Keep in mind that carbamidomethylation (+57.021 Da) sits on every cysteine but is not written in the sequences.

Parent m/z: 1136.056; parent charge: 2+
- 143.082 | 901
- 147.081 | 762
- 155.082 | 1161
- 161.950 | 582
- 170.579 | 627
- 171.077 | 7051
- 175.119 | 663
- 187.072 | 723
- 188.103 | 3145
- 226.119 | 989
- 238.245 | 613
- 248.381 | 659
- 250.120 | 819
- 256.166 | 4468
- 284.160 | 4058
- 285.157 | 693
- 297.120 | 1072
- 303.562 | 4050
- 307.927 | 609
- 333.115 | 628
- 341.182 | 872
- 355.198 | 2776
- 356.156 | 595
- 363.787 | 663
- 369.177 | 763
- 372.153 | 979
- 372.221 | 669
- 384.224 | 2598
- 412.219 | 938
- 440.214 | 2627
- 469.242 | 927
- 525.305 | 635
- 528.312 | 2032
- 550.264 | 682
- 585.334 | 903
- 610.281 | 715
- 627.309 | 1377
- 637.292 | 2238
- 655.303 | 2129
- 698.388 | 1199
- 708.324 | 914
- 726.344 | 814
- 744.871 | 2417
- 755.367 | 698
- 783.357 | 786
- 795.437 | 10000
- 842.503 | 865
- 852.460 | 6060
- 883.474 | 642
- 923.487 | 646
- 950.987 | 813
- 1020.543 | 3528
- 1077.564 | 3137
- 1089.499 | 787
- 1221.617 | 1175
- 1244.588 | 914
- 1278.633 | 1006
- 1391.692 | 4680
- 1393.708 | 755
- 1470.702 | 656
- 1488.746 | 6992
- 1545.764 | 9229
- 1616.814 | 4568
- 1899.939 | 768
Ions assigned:
ion	m/z
y(8)	795.437
y(18)	1545.764
internal P(+15.99)G	171.077
y(17)	1488.746
y(9)	852.460
y(16)	1391.692
y(19)	1616.814
internal P(+15.99)GI	284.160
y(11)	1020.543
y(12)	1077.564
internal AP(+15.99)GI	355.198
y(17)²⁺	744.871
b(8)-H2O	637.292
b(8)	655.303
y(5)	528.312
a(8)	627.309
y(7)	698.388
y(14)	1221.617
internal GP	155.082
y(15)	1278.633
internal PQ	226.119
b(5)	372.153
internal P(+15.99)GIAG	412.219
b(9)-H2O	708.324
y(6)	585.334
internal P(+15.99)G-CO	143.082
b(9)	726.344
b(14)-H2O	1089.499
b(10)	783.357
y(22)	1899.939
b(2)	187.072
a(10)	755.367
internal QGV	285.157
internal PP(+15.99)GPQG	550.264
y(10)	923.487
Possible identities:
1) GEGGAP(+15.99)GIAGPP(+15.99)GGSGPAGPP(+15.99)GPQGVK [70%]
2) other [30%]
Neutral mass: 2270.097 Da

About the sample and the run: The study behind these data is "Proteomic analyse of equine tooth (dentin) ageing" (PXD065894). Sample species: Equus caballus. Conditions of this sample: material: dentin. Proteins were digested with trypsin. MS used: Q Exactive HF.